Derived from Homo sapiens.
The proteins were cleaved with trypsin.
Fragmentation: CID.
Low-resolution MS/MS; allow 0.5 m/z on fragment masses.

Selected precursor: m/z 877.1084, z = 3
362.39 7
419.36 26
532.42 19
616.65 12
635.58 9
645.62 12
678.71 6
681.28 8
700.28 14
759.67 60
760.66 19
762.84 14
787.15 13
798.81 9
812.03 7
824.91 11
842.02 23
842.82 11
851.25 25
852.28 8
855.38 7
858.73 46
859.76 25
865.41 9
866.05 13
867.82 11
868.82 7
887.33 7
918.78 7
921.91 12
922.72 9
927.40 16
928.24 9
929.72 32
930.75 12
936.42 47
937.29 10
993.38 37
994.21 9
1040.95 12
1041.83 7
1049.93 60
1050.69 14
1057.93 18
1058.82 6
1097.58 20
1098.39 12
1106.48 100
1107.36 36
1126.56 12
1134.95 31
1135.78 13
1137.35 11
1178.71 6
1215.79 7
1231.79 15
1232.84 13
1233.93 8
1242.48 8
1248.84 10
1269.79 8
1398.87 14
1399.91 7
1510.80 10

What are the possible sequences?
ISGVALHDQGQYEC[+71.0371]QAVNIIGSQK (prob. 90%)

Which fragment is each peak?
y3 362.39 | y4 419.36 | y5 532.42 | y11^2+ 616.65 | b12^2+ 635.58 | y6 645.62 | b7 678.71 | y12^2+ 681.28 | b13^2+ 700.28 | y7 759.67 | y7 isotope 760.66 | y13^2+ 762.84 | b14^2+ 787.15 | b15-18^2+ 842.02 | b15^2+ 851.25 | y15^2+ 855.38 | y8 858.73 | y8 isotope 859.76 | y9 929.72 | y9 isotope 930.75 | b17^2+ 936.42 | b18^2+ 993.38 | b19^2+ 1049.93 | y10 1057.93 | y10 isotope 1058.82 | b20^2+ 1106.48 | b21^2+ 1134.95 | y20^2+ 1137.35 | y11 1231.79 | y11 isotope 1232.84 | b23^2+ 1242.48 | b12 1269.79 | b13 1398.87 | b13 isotope 1399.91

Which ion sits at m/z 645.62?
m/z 645.62, ion y6, the last 6 residues (IIGSQK), charge 1+.

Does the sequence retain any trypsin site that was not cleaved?
Missed sites: 0.

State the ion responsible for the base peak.
The m/z 1106.48 peak is b20^2+, meaning the first 20 residues (ISGVALHDQGQYECQAVNII), charge 2+.

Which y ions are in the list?
y3, y4, y5, y6, y7, y8, y9, y10, y11, y12, y13, y15 and y20.